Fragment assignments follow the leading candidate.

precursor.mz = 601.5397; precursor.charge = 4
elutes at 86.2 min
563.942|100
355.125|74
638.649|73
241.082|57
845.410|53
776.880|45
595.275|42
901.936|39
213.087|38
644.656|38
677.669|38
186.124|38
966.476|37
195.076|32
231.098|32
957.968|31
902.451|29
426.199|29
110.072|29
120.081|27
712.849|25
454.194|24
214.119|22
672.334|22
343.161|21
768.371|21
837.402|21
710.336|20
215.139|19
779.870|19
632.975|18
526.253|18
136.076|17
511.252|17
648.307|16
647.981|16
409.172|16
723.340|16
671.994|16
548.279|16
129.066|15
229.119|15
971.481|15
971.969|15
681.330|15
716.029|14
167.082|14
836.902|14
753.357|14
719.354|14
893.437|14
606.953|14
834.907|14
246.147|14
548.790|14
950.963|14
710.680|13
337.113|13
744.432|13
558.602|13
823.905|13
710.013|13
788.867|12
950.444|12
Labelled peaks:
246.15: y2 +NL
753.36: y6
845.41: y14^2
901.94: y15^2 +I
966.48: y16^2 +E
426.20: b7^2
229.12: y2-NH3
343.16: y3-NH3
950.44: y8-NH3
836.90: y14-NH3^2
893.44: y15-NH3^2
957.97: y16-NH3^2
241.08: b2-H2O
355.13: b3-H2O
454.19: b4-H2O
710.34: b12-NH3^2
231.10: a2
110.07: imm(H)
837.40: y14-NH3^2 M+1
Call: EENVEIHQTLDQTLLELNNL and a calcium ion in place of two protons (+37.947 Da), position not fixed by the fragments (tentative, 40%)
Precursor neutral mass: 2402.130 Da

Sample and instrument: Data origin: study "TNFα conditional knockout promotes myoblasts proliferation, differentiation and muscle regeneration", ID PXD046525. Material from Mus musculus was analysed. Conditions of this sample: material: primary myoblasts; genotype: floxed control (Tnf flox); time: 2 days differentiation; extract: nuclear protein fraction. Proteins were proteolysed with trypsin. The instrument was Orbitrap Exploris 480, and the fragmentation method was HCD.